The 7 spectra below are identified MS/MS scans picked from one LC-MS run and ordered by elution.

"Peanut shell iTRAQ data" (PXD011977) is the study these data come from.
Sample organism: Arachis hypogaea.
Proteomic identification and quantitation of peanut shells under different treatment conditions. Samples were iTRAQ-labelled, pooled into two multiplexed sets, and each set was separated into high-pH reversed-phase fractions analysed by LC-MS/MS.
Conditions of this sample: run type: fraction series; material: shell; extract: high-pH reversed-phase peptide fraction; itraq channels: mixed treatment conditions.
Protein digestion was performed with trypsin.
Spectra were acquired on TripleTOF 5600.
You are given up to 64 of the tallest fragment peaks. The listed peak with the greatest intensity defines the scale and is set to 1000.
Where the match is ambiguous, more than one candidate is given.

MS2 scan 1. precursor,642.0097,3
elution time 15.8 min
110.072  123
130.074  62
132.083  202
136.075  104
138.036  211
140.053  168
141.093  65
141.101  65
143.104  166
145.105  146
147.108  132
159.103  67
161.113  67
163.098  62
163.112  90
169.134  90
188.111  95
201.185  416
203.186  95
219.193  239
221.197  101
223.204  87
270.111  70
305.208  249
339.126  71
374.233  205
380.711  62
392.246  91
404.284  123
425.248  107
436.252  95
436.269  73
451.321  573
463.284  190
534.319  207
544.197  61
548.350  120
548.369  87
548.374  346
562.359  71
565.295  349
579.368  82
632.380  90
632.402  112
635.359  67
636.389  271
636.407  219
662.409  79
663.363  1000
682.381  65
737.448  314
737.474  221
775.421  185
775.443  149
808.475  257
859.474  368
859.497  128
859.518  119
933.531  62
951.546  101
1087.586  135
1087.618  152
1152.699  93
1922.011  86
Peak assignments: 436.252 -> b1, 451.321 -> y1, 548.369 -> y2, 565.295 -> b2, 662.409 -> y3, 775.443 -> b4
Matches:
1. (+304.21)-MEPLPDGSMNPK(+304.21) (90%)
Formula: C69[13C]14H138N20[15N]2O25S2; Bond coverage: 6 of 11; Order taken from the database: P3-L4, P5-M9

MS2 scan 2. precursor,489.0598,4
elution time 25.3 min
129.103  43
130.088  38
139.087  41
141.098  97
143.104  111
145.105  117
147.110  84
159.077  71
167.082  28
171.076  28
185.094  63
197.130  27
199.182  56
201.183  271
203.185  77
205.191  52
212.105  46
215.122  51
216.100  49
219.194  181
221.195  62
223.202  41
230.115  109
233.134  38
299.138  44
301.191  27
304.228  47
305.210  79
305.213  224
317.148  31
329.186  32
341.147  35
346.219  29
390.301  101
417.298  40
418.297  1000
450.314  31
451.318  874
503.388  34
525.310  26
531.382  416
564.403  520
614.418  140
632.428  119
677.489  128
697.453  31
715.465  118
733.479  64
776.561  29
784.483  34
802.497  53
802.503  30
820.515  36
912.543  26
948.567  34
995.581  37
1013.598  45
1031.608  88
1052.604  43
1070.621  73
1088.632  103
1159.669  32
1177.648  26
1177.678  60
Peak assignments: 159.077 -> internal TG, 212.105 -> internal QT-H2O, 216.100 -> internal SQ, 230.115 -> internal QT, 299.138 -> internal TSQ-H2O, 305.213 -> tag ion, 317.148 -> internal TSQ, 390.301 -> a1, 418.297 -> b1, 451.318 -> y1, 503.388 -> a2, 531.382 -> b2, 564.403 -> y2, 614.418 -> b3-H2O, 632.428 -> b3, 677.489 -> y3, 715.465 -> b4-H2O, 733.479 -> b4, 776.561 -> y4, 802.497 -> b5-H2O, 820.515 -> b5, 948.567 -> b6, 1031.608 -> b7-H2O, 1088.632 -> b8-H2O, 1159.669 -> b9-H2O, 1177.678 -> b9
Matches:
1. (+304.21)-ILTTSQTGAVIIK(+304.21) (99%)
Formula: C74[13C]14H157N21[15N]2O25; Bond coverage: 10 of 12; Order taken from the database: T7-A9

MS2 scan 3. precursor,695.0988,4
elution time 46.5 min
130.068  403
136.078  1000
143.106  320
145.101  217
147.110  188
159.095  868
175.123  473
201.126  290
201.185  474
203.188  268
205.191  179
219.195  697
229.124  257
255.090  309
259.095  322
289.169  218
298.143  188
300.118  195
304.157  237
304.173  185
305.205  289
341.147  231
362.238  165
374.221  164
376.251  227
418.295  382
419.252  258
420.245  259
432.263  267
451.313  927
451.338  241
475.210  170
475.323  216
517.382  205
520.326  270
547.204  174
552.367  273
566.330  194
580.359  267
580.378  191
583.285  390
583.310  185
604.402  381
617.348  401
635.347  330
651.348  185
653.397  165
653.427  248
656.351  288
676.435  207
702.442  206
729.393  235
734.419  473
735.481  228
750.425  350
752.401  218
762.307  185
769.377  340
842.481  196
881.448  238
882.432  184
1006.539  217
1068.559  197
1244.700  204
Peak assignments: 159.095 -> Imm-W, 362.238 -> b1, 451.313 -> y1, 520.326 -> a2, 580.359 -> y2, 635.347 -> b3, 734.419 -> b4
Matches:
1. (+304.21)-GWSVPSDSNFNPFNSWAEK(+304.21) (90%)
Formula: C113[13C]14H181N31[15N]2O37; Bond coverage: 5 of 18; Order taken from the database: W2-S3, P5-A17

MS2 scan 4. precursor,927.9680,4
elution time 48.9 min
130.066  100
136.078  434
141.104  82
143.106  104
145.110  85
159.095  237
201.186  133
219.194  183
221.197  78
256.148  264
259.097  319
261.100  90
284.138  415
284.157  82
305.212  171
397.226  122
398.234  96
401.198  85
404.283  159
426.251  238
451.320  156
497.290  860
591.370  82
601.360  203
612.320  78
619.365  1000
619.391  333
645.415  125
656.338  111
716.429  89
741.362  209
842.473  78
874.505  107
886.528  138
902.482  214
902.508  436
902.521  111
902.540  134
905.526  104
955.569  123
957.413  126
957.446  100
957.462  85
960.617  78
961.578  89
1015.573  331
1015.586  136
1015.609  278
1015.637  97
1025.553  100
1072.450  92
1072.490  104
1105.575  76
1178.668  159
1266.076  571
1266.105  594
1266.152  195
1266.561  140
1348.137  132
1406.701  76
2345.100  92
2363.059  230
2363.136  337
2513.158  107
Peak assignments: 136.078 -> Imm-Y, 159.095 -> Imm-W, 397.226 -> internal PWL, 426.251 -> y4, 497.290 -> y5, 591.370 -> a3, 601.360 -> b3-H2O, 612.320 -> y6, 619.365 -> b3, 716.429 -> b4, 741.362 -> y7, 902.508 -> b5, 957.413 -> y9, 1015.586 -> b6, 1072.450 -> y10, 1178.668 -> b7, 1266.105 -> y22++, 2345.100 -> y20-H2O, 2363.059 -> y20, 2513.158 -> y22-H2O
Matches:
1. (+42.01)-GSK(+304.21)PWLYPAPTYRPLETFWDTDEDAPGPR (90%)
Formula: C165[13C]7H246N41[15N]O50; Bond coverage: 12 of 28; Order taken from the database: G1-K3, P8-A9, P10-W19, T21-D22, P26-R29

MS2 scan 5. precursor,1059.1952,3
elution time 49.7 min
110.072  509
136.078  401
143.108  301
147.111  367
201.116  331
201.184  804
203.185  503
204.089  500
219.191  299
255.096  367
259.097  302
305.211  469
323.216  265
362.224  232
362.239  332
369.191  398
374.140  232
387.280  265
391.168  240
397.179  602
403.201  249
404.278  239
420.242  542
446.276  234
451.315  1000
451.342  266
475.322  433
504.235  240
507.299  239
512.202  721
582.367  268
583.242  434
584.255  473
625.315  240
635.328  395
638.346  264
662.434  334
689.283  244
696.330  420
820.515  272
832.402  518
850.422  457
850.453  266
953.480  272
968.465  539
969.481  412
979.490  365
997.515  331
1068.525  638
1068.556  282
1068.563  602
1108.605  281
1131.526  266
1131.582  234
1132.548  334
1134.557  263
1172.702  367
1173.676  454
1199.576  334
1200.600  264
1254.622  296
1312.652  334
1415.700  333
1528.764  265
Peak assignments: 305.211 -> tag ion, 420.242 -> b1, 451.315 -> y1, 582.367 -> y2, 635.328 -> b3, 832.402 -> b5-H2O, 850.422 -> b5, 979.490 -> b6-H2O, 1068.525 -> b7, 1108.605 -> y7-CH4SO, 1199.576 -> b8, 1254.622 -> y8-NH3, 1312.652 -> b9
Matches:
1. (+304.21)-DSQNTFAMLTTFNEVDM(+15.99)TNLMK(+304.21) (85%)
Formula: C122[13C]14H219N33[15N]2O45S3; Bond coverage: 8 of 21; Order taken from the database: S2-Q3, N4-T5, F6-A7, T10-L20

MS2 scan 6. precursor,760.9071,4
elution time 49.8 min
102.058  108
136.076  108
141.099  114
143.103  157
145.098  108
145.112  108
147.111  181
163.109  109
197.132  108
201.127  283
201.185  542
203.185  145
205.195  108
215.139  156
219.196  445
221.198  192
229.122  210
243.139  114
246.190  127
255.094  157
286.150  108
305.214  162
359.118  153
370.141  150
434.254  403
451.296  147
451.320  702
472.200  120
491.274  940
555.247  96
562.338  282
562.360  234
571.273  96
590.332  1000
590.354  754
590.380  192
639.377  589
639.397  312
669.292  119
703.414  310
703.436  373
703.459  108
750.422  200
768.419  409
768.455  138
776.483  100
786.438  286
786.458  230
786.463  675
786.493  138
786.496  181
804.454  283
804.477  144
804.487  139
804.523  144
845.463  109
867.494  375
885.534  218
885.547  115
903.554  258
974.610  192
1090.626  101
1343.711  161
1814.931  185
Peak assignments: 215.139 -> internal IT, 305.214 -> tag ion, 359.118 -> internal DNE, 434.254 -> b1, 451.320 -> y1, 491.274 -> b2, 562.360 -> a3, 590.354 -> b3, 639.377 -> y3, 703.436 -> b4, 750.422 -> y4-H2O, 768.419 -> y4, 776.483 -> a5, 786.463 -> b5-H2O, 804.477 -> b5, 867.494 -> y5, 885.534 -> b6-H2O, 903.554 -> b6, 1343.711 -> b11-H2O, 1814.931 -> b15-H2O
Matches:
1. (+304.21)-EGVITVADGNTLDNELEVVEGMK(+304.21) (90%)
Formula: C116[13C]14H218N32[15N]2O46S; Bond coverage: 10 of 22; Order taken from the database: A7-V18, G21-M22

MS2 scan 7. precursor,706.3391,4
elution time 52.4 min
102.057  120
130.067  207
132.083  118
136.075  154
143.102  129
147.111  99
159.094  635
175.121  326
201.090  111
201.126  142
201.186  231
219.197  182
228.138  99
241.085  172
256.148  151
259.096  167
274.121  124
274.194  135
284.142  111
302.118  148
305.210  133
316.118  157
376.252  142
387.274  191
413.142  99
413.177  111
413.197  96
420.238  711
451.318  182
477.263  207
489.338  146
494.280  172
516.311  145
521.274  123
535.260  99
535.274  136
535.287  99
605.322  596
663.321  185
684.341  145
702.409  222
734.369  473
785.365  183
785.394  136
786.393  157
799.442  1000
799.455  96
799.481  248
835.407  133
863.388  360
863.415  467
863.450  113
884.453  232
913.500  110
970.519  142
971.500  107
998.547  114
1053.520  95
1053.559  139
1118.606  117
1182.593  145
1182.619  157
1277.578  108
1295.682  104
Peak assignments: 159.094 -> Imm-W, 175.121 -> y1, 201.090 -> internal AE, 241.085 -> internal EE-H2O, 256.148 -> internal PW-CO, 259.096 -> internal EE, 274.194 -> y2, 284.142 -> internal PW, 316.118 -> internal AED, 387.274 -> y3, 420.238 -> b1, 477.263 -> b2, 516.311 -> y4, 605.322 -> b3, 702.409 -> y5, 734.369 -> b4, 799.442 -> y6, 863.415 -> b5, 913.500 -> y7, 970.519 -> y8, 1053.559 -> y9-CH4SO, 1182.593 -> y10-CH4SO, 1277.578 -> b9, 1295.682 -> y11-CH4SO
Matches:
1. (+304.21)-DGQEEVAEDWLEM(+15.99)GNPWEIVR (98%)
Formula: C116[13C]7H184N31[15N]O42S; Bond coverage: 14 of 20; Order taken from the database: V6-D9, W10-M13